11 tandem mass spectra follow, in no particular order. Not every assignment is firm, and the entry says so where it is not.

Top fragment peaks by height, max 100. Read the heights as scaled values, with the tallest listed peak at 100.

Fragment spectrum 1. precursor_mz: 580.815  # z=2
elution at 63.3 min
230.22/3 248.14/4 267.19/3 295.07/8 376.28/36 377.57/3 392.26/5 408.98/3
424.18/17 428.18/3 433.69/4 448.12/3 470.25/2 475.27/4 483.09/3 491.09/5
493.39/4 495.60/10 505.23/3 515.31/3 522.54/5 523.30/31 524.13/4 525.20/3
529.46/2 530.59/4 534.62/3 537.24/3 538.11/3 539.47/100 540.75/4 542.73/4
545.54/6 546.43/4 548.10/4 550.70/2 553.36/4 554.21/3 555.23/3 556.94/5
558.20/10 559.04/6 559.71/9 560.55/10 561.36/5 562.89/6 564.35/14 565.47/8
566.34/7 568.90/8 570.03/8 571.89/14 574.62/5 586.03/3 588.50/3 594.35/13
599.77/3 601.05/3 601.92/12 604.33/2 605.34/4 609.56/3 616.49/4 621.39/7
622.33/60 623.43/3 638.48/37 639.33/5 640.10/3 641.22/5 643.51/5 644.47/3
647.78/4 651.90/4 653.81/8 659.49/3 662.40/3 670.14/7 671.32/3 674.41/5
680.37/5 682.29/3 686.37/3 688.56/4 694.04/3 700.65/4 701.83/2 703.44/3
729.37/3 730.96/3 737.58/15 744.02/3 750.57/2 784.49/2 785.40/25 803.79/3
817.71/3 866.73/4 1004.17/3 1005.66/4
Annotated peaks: a2+ at 267.19, b2+ at 295.07, y1+ at 376.28, b3+ at 424.18, b4-H2O+ at 505.23, b4+ at 523.30, b4+ isotope at 524.13, y2+ at 539.47, precursor-H2O++ at 571.89, a5+ at 594.35, b5-H2O+ at 604.33, y3-NH3+ at 621.39, b5+ at 622.33, b5+ isotope at 623.43, y3+ at 638.48, y3+ isotope at 639.33, y4+ at 737.58, b6+ at 785.40
Candidate peptides:
  MYEVVYK(tmt) (99%)
PTMs: a TMT 6/10/11-plex tag on K7; Formula: C52[13C]4H86N9[15N]O14S

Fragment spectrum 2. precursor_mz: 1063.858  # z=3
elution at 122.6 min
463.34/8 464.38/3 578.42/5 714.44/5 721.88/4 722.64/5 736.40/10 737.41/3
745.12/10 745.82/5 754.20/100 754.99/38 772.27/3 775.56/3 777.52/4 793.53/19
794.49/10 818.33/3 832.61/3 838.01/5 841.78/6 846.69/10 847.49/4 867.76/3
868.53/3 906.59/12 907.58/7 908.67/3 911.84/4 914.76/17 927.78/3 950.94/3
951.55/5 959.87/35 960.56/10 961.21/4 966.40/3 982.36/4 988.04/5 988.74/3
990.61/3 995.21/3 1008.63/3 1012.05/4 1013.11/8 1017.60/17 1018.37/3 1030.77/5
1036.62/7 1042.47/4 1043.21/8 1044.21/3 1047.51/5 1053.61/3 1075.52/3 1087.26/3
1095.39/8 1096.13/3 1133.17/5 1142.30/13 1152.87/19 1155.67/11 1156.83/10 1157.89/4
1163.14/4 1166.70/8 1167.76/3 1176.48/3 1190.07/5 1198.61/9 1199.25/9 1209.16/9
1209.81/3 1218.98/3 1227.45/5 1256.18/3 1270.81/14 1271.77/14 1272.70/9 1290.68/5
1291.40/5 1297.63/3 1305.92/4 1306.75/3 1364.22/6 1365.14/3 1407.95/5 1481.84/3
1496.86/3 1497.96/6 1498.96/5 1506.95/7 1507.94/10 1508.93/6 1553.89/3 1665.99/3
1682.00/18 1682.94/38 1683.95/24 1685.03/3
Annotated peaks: y2+ at 463.34, y3+ at 578.42, y5+ at 736.40, y5+ isotope at 737.41, y13-H2O++ at 745.12, y13++ at 754.20, y6+ at 793.53, y6+ isotope at 794.49, y15++ at 846.69, y7+ at 906.59, y7+ isotope at 907.58, y17++ at 959.87, y8+ at 1053.61, y9+ at 1166.70, y9+ isotope at 1167.76, b19++ at 1199.25, b21++ at 1256.18, b10-NH3+ at 1481.84, y13+ at 1506.95
Candidate peptides:
  (tmt)-FSFYLNRDPEGQPGGELM(ox)LGGTDSK(tmt) (90%)
PTMs: a TMT 6/10/11-plex tag on the N-terminus, oxidation on M18 and a TMT 6/10/11-plex tag on K25; Formula: C135[13C]8H219N33[15N]2O45S

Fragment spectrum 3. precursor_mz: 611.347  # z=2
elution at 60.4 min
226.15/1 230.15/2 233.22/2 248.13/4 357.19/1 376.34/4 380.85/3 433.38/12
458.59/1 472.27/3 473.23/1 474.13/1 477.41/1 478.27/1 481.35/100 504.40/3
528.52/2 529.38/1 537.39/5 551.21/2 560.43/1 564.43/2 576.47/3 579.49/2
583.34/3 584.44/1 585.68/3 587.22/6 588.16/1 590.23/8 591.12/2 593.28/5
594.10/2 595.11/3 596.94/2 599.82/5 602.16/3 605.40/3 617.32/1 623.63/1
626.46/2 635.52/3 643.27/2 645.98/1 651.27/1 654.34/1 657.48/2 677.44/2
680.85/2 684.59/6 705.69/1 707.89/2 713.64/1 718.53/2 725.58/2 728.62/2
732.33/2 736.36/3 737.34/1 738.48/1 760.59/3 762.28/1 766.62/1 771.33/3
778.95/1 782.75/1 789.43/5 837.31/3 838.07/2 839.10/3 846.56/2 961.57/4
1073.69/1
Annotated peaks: y1+ at 376.34, y2+ at 433.38, y7++ at 481.35, y3+ at 504.40, y4+ at 605.40, b7+ at 789.43, y7+ at 961.57
Candidate peptides:
  FIPQMTAGK(tmt) (99%)
PTMs: a TMT 6/10/11-plex tag on K9; Formula: C53[13C]4H93N12[15N]O14S

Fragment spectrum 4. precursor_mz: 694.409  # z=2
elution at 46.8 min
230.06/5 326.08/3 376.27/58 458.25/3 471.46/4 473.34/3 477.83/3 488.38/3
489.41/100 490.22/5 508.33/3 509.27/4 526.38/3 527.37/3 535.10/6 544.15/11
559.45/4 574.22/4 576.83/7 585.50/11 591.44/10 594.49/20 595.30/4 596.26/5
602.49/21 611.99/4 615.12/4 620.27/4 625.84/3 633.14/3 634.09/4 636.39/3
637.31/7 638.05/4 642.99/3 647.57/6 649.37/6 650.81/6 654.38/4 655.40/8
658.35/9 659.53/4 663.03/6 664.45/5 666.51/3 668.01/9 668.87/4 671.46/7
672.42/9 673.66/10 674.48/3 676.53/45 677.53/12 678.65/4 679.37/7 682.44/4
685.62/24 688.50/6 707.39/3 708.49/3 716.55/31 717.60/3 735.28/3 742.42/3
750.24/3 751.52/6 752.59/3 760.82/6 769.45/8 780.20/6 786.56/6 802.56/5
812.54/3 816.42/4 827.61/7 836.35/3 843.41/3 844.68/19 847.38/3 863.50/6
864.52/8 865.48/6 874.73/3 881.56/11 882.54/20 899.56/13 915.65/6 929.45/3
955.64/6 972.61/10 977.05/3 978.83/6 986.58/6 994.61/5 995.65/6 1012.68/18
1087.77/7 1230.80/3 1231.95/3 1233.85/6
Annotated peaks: y1+ at 376.27, y2+ at 489.41, y2+ isotope at 490.22, b5-H2O+ at 526.38, y7++ or b5+ at 544.15, y3-NH3+ or y8-H2O++ at 585.50, y8++ at 594.49, y3+ at 602.49, b6-H2O+ at 654.38, b6-NH3+ at 655.40, b6+ at 672.42, precursor-H2O++ at 685.62, y4+ at 716.55, y4+ isotope at 717.60, b7-NH3+ at 769.45, b7+ at 786.56, y5-NH3+ at 827.61, y5+ at 844.68, b8-H2O+ at 881.56, b8-NH3+ at 882.54, b8+ at 899.56, y6-NH3+ at 955.64, y6+ at 972.61, b9-H2O+ at 994.61, b9-NH3+ at 995.65, b9+ at 1012.68
Candidate peptides:
  LSTNQQNILK(tmt) (99%)
PTMs: a TMT 6/10/11-plex tag on K10; Formula: C57[13C]4H107N16[15N]O19

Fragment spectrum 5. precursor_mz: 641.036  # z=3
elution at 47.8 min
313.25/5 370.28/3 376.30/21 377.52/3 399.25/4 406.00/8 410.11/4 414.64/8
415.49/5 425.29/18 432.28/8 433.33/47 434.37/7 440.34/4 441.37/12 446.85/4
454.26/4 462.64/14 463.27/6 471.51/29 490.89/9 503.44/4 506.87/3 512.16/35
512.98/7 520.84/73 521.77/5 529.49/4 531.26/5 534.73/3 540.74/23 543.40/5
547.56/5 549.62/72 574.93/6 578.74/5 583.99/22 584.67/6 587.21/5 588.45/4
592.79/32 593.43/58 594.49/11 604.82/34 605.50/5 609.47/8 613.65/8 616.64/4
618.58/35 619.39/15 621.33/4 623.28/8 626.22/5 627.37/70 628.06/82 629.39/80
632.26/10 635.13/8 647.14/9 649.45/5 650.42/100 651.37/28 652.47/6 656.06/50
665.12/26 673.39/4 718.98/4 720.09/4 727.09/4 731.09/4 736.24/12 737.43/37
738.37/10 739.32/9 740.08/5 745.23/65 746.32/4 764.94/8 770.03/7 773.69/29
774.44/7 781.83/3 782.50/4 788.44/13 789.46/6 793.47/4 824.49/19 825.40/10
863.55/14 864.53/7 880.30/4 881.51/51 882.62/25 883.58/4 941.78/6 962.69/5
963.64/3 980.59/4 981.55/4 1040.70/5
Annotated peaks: y1+ at 376.30, y2+ at 433.33, y2+ isotope at 434.37, y7++ at 441.37, b7++ at 471.51, y8++ at 490.89, b8++ at 520.84, b3+ at 543.40, b9++ at 549.62, b10-H2O++ at 583.99, b10++ at 592.79, y3+ at 593.43, y3+ isotope at 594.49, precursor-H2O+++ at 635.13, y4+ at 650.42, y4+ isotope at 651.37, b12-H2O++ at 656.06, b12++ at 665.12, y5+ at 737.43, y5+ isotope at 738.37, b13++ at 745.23, b14++ or y14-H2O++ at 773.69, y14++ at 782.50, y6+ at 824.49, y6+ isotope at 825.40, y7+ at 881.51, y7+ isotope at 882.62, y8+ at 980.59, b8+ at 1040.70
Candidate peptides:
  K(tmt)GQTLALVGSSGC(cam)GK(tmt) (55%)
  (tmt)-KGQTLALVGSSGC(cam)GK(tmt) (40%)

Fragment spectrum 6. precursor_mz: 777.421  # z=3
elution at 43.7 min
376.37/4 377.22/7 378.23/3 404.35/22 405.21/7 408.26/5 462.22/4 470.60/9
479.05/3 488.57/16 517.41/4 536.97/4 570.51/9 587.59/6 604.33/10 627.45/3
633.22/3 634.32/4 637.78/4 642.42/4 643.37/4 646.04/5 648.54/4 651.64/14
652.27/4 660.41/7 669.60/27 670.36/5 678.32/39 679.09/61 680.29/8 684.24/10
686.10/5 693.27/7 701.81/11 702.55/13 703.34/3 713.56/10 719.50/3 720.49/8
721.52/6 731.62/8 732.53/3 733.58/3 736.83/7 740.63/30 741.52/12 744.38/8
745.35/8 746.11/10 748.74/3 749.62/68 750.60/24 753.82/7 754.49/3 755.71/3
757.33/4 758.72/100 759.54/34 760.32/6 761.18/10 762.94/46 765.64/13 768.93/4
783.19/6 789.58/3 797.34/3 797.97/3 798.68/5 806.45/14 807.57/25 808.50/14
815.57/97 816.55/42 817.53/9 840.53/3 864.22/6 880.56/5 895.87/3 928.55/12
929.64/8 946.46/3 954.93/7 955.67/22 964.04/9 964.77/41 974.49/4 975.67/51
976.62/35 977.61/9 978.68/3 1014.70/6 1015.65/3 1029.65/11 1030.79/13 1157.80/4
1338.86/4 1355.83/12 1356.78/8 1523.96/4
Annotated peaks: y3+ at 404.35, y3+ isotope at 405.21, b8++ at 488.57, y4+ at 517.41, y10-H2O++ at 570.51, y5+ at 604.33, b11++ at 651.64, y12-H2O++ at 669.60, y12++ at 678.32, b12++ at 701.81, b5+ at 720.49, b13-H2O++ at 749.62, b13++ at 758.72, b6-H2O+ at 789.58, b6+ at 807.57, b6+ isotope at 808.50, y7+ at 815.57, y7+ isotope at 816.55, b15++ at 864.22, y8+ at 928.55, y8+ isotope at 929.64, b17++ at 964.04, b8+ at 975.67, b8+ isotope at 976.62, b18++ at 1014.70, y9+ at 1029.65, y10+ at 1157.80, y12+ at 1355.83, y12+ isotope at 1356.78, y14+ at 1523.96
Candidate peptides:
  K(tmt)STSSSPAPTQTLPNSITQR (80%)
  (tmt)-KSTSSSPAPTQTLPNSITQR (20%)

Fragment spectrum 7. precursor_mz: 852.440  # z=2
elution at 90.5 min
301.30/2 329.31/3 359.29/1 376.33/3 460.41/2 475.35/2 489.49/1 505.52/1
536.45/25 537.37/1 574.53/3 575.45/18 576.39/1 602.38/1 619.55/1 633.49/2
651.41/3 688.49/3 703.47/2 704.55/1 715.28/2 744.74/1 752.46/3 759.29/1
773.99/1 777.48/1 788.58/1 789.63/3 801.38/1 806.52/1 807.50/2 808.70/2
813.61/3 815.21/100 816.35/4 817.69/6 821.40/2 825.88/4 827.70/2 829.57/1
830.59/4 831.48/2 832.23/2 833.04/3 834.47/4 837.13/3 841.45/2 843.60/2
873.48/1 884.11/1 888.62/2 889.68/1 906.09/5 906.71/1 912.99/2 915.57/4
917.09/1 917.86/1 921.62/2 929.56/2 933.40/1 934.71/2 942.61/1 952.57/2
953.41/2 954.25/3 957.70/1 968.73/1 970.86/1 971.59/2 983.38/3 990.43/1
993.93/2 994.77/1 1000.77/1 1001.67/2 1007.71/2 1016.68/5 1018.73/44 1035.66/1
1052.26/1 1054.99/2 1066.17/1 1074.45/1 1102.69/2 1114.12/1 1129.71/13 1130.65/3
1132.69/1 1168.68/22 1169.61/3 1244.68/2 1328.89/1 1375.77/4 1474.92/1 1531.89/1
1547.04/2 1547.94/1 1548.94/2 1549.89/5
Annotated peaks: b1+ at 329.31, y1+ at 376.33, b2+ at 460.41, y2+ at 536.45, y2+ isotope at 537.37, b3+ at 575.45, b3+ isotope at 576.39, y3+ at 651.41, b4+ at 688.49, y4+ at 752.46, b5+ at 789.63, y5+ at 915.57, y6+ at 1016.68, y7+ at 1129.71, y7+ isotope at 1130.65, b8+ at 1168.68, b8+ isotope at 1169.61, y8+ at 1244.68, y9+ at 1375.77
Candidate peptides:
  (tmt)-VMDLTYTN(deam)C(cam)K(tmt) (99%)
PTMs: a TMT 6/10/11-plex tag on the N-terminus, deamidation on N8, carbamidomethylation on C9 and a TMT 6/10/11-plex tag on K10; Formula: C68[13C]8H124N14[15N]2O23S2

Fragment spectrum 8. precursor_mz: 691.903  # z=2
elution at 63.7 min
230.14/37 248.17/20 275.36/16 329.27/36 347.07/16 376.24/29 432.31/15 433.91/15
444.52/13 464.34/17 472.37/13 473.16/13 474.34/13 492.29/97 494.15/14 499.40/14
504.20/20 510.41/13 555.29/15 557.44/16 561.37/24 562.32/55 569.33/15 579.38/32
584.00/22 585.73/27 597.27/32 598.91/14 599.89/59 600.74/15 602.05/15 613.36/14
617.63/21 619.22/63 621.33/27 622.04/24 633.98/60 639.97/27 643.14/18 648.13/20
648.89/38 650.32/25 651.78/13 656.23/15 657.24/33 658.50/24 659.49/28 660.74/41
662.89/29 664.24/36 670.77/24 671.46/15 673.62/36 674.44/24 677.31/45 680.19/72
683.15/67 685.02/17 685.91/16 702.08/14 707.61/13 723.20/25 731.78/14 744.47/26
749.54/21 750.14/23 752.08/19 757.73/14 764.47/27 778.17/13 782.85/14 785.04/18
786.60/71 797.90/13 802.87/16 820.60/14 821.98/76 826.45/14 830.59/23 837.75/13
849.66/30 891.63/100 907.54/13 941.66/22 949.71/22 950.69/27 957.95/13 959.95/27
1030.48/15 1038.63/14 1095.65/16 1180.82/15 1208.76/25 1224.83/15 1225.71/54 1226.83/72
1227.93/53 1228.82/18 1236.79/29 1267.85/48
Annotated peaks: y4+ at 492.29, y5+ at 621.33, precursor-H2O++ at 683.15, b4-H2O+ at 744.47, y6+ at 749.54, b5+ at 891.63, b6+ at 1038.63, b7+ at 1095.65, b8+ at 1208.76
Candidate peptides:
  K(tmt)LYQEFGIR (70%)

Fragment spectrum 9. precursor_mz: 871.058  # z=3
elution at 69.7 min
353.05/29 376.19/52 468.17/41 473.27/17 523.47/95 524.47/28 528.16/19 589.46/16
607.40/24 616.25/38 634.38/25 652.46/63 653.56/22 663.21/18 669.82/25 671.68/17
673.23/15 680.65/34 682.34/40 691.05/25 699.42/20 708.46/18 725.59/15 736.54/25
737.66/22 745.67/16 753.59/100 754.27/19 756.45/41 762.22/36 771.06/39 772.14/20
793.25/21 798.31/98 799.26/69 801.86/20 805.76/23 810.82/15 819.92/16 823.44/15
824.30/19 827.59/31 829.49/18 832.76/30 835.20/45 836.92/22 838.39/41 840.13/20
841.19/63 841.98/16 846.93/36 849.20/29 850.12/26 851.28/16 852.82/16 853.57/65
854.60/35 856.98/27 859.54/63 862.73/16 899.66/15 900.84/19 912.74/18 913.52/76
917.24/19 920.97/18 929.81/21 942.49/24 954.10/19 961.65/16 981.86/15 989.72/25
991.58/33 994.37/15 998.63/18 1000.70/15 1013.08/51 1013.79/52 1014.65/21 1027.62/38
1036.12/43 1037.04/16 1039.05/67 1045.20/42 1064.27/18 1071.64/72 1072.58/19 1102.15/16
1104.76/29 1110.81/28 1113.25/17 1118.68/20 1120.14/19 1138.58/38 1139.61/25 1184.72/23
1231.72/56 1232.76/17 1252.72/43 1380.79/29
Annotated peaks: y2+ at 523.47, y2+ isotope at 524.47, y8++ or b5-H2O+ at 616.25, b5+ or y3-H2O+ at 634.38, y3+ at 652.46, y3+ isotope at 653.56, y9++ at 680.65, b9++ at 691.05, y4-NH3+ at 736.54, y4+ at 753.59, b10++ at 771.06, y5+ at 913.52, b13-H2O++ at 920.97, y12++ at 989.72, b6+ at 991.58, y6+ at 1014.65, b15++ at 1045.20, y7+ at 1071.64, y7+ isotope at 1072.58, b7+ at 1138.58, b7+ isotope at 1139.61, y15++ at 1184.72, y8+ at 1231.72, y8+ isotope at 1232.76, b8+ at 1252.72, b9+ at 1380.79
Candidate peptides:
  DQDC(cam)DK(tmt)FNQC(cam)GTC(cam)TEFK(tmt) (99%)
PTMs: carbamidomethylation on C4, a TMT 6/10/11-plex tag on K6, carbamidomethylation on C10, carbamidomethylation on C13 and a TMT 6/10/11-plex tag on K17; Formula: C102[13C]8H169N27[15N]2O38S3

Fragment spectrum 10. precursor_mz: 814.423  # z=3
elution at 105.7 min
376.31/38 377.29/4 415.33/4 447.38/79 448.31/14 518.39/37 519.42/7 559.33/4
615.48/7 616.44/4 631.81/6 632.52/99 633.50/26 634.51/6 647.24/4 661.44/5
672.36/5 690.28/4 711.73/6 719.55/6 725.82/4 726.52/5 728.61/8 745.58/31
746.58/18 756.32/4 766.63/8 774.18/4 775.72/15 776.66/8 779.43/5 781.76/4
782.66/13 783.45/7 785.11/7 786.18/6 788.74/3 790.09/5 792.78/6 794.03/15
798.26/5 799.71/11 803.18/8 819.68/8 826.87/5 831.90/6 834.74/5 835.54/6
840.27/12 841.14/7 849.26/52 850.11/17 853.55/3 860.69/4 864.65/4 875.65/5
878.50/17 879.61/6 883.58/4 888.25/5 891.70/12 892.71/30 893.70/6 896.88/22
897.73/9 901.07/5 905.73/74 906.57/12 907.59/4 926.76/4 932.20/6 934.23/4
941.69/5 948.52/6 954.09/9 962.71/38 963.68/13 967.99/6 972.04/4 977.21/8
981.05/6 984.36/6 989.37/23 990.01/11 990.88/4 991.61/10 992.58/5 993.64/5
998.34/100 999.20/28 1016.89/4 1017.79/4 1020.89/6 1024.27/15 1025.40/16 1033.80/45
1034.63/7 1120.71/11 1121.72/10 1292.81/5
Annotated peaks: y1+ at 376.31, y1+ isotope at 377.29, y10++ at 661.44, y12++ at 775.72, y13++ at 849.26, y14++ at 892.71, y7+ at 905.73, y7+ isotope at 906.57, b18++ at 990.01, b19++ at 1033.80, b10+ at 1120.71, b10+ isotope at 1121.72
Candidate peptides:
  EVELADSM(ox)QTLFRGNSLASK(tmt) (95%)
PTMs: oxidation on M8 and a TMT 6/10/11-plex tag on K20; Formula: C101[13C]4H174N27[15N]O36S

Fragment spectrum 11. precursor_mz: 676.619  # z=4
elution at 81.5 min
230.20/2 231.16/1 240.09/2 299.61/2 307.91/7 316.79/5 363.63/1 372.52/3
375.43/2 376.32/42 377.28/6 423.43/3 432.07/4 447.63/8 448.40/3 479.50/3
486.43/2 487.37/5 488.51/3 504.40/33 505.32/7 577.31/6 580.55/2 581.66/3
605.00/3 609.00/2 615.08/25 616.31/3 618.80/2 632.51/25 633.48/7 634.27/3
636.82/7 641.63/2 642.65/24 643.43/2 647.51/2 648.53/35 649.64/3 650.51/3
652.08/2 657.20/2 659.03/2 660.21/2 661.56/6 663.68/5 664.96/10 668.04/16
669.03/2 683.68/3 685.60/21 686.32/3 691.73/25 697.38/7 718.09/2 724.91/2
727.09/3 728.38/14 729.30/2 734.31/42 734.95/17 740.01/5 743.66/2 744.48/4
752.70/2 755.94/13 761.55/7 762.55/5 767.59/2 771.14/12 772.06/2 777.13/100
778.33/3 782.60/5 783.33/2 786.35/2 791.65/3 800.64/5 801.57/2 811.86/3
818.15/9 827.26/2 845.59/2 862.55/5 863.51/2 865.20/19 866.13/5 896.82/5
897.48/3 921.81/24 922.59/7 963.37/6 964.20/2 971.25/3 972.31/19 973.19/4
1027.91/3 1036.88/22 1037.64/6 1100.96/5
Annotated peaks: y1+ at 376.32, y1+ isotope at 377.28, y2+ at 504.40, y2+ isotope at 505.32, b15+++ at 615.08, y3+ at 632.51, y3+ isotope at 633.48, b16+++ at 648.53, b17+++ at 691.73, b18+++ at 734.31, y4+ at 761.55, b19+++ at 777.13, y5+ at 862.55, y5+ isotope at 863.51, b14++ at 865.20, b15++ at 921.81, b16++ at 972.31, b17++ at 1036.88
Candidate peptides:
  AAHK(tmt)QEPGLGFSFELTEQQK(tmt) (99%)
PTMs: a TMT 6/10/11-plex tag on K4 and a TMT 6/10/11-plex tag on K20; Formula: C116[13C]8H193N29[15N]2O36

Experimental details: Organism of origin: Mus musculus. Conditions of this sample: strain: RAW 264.7; material: macrophage cells; extract: streptavidin enrichment of probe-crosslinked proteins. The proteins underwent trypsin digestion. The spectra were recorded with CID fragmentation. Fragments were measured at unit resolution, so match them within 0.5 m/z.